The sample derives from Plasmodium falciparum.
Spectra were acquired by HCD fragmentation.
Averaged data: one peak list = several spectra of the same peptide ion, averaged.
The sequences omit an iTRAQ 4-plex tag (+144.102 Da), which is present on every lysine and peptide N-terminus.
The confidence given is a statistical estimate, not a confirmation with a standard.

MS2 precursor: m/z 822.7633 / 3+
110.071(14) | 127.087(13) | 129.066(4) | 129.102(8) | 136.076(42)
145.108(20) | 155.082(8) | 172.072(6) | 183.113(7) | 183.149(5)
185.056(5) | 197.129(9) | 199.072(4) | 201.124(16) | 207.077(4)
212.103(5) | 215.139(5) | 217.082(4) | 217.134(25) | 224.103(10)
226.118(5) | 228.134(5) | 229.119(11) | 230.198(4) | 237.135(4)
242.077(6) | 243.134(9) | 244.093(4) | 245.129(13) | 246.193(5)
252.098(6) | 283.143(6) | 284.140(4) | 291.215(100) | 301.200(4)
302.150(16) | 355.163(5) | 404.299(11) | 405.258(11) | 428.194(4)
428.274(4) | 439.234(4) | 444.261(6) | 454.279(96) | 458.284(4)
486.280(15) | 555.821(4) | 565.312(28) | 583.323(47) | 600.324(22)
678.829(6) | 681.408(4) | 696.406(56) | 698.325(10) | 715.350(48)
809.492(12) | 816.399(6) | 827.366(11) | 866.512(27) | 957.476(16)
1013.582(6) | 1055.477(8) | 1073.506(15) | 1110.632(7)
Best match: LNNNDEIDINGPFGLLEYK (99%)
Modified residues: only the fixed ones | Cleavages seen: 12 of 18
Marked peaks:
  127.087 int. GP-CO
  136.076 immonium Y
  145.108 whole tag
  155.082 int. GP
  172.072 int. NG
  201.124 int. ID-CO
  215.139 int. EI-CO
  217.134 int. PF-CO
  228.134 int. IN
  229.119 int. ID
  230.198 a_1
  243.134 int. EI
  245.129 int. PF
  291.215 y_1
  302.150 int. GPF
  454.279 y_2
  458.284 a_3
  486.280 b_3
  555.821 y_8(2+)
  565.312 y_3-H2O
  583.323 y_3
  600.324 b_4
  696.406 y_4
  698.325 b_5-NH3
  715.350 b_5
  809.492 y_5
  827.366 b_6-NH3
  866.512 y_6
  957.476 b_7
  1013.582 y_7
  1055.477 b_8-NH3
  1110.632 y_8